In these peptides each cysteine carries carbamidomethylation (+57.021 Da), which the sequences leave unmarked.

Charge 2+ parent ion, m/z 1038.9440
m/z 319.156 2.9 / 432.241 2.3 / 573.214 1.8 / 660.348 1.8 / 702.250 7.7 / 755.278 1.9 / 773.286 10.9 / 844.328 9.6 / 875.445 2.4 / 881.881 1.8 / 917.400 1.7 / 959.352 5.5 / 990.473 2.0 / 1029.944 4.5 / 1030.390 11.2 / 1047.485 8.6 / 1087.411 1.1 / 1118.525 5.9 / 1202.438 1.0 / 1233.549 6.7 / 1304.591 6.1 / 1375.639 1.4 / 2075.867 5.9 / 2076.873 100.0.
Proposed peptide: DQAEEEAADAGDSQDLLGDK (firm, 99%)
Share of listed intensity explained: 97%
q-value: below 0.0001
From protein: V-type proton ATPase subunit D (PDIGIT_LOCUS5573, A0A9W4UDZ0)
Protein positions: 233-252
Protein's organism: Periconia digitata
Measured neutral mass: 2075.873 Da
Fragment assignments: {"y3": 319.156, "y4": 432.241, "b5": 573.214, "y6": 660.348, "b6": 702.250, "b7-H2O": 755.278, "b7": 773.286, "b8": 844.328, "y8": 875.445, "y17^2": 881.881, "y18^2": 917.400, "b9": 959.352, "y9": 990.473, "precursor-H2O^2": 1029.944, "b10": 1030.390, "y10": 1047.485, "b11": 1087.411, "y11": 1118.525, "b12": 1202.438, "y12": 1233.549, "y13": 1304.591, "y14": 1375.639, "precursor": 2076.873}

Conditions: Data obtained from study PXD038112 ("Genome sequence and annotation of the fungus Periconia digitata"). The sample comes from Periconia digitata. Recorded for this sample: strain: Y3 (CNCM I-4278); material: mycelium. Digestion was done with trypsin. MS used: timsTOF Pro.